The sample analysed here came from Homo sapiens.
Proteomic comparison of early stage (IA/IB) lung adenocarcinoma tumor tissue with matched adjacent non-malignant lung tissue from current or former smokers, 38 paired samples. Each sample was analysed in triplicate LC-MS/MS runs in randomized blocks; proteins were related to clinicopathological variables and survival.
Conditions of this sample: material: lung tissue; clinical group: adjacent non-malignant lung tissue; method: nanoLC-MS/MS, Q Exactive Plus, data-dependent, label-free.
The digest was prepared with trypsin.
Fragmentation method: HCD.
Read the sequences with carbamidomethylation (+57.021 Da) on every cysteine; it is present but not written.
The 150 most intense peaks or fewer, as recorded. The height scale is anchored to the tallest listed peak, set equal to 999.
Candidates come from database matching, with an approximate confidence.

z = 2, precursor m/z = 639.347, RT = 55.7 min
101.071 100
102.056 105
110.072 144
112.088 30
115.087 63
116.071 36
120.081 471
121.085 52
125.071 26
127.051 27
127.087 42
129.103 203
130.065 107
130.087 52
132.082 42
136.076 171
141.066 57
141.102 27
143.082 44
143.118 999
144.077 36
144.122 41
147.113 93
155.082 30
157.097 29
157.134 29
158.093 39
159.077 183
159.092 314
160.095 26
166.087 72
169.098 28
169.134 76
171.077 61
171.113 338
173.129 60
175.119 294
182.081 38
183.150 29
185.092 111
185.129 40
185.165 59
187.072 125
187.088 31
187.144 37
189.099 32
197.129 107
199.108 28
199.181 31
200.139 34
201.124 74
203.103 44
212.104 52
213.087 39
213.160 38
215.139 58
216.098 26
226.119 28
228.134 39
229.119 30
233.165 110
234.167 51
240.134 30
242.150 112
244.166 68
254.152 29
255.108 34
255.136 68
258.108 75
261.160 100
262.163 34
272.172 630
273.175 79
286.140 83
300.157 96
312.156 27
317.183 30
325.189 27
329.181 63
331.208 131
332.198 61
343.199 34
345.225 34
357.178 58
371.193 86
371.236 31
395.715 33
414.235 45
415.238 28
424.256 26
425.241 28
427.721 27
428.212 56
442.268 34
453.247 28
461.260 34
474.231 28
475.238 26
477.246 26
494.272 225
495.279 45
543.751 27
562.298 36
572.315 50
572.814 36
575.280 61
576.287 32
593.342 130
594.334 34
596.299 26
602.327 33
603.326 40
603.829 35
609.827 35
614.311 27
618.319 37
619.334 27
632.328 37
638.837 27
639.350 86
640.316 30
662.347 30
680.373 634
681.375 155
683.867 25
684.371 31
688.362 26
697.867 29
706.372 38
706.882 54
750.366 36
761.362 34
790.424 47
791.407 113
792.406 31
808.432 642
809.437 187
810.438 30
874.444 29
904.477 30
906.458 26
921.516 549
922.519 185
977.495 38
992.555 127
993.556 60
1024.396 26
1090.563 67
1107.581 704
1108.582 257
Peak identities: 175.12 (y1 +R); 331.21 (y3 +GV); 494.27 (y4 +Y); 593.34 (y5 +V); 680.37 (y6 +S); 808.43 (y7 +Q); 921.52 (y8 +L); 461.26 (y8²⁺); 992.56 (y9 +A); 1107.58 (y10 +N[+0.9840]); 171.11 (b2 +AV); 286.14 (b3 +N[+0.9840]); 357.18 (b4 +A); 158.09 (y1-NH3); 477.25 (y4-NH3); 790.42 (y7-H2O); 791.41 (y7-NH3); 395.72 (y7-H2O²⁺); 1090.56 (y10-NH3); 143.12 (a2); 329.18 (a4); 639.35 (precursor²⁺); 129.10 (int(GV-CO)); 157.10 (int(GV)); 157.13 (int(AL-CO)); 159.08 (int(N[+0.9840]A-CO)); 185.13 (int(AL)); 187.07 (int(N[+0.9840]A)); 216.10 (int(QS)); 242.15 (int(LQ)); 300.16 (int(N[+0.9840]AL)); 428.21 (int(N[+0.9840]ALQ)); 101.07 (immonium Q); 112.09 (immonium R-NH3); 136.08 (immonium Y); 144.12 (a2 isotope); 495.28 (y4 isotope); 681.38 (y6 isotope); 792.41 (y7-NH3 isotope); 809.44 (y7 isotope); 810.44 (y7 2nd isotope); 922.52 (y8 isotope); 993.56 (y9 isotope); 1108.58 (y10 isotope)
Call: AVN[+0.9840]ALQSVYGVR - secure
Mods: deamidation on N3
Elemental formula: C56H92N16O18
Calculated monoisotopic mass: 1276.6776 Da
Cleavages seen: 9 of 11
Organism: Homo sapiens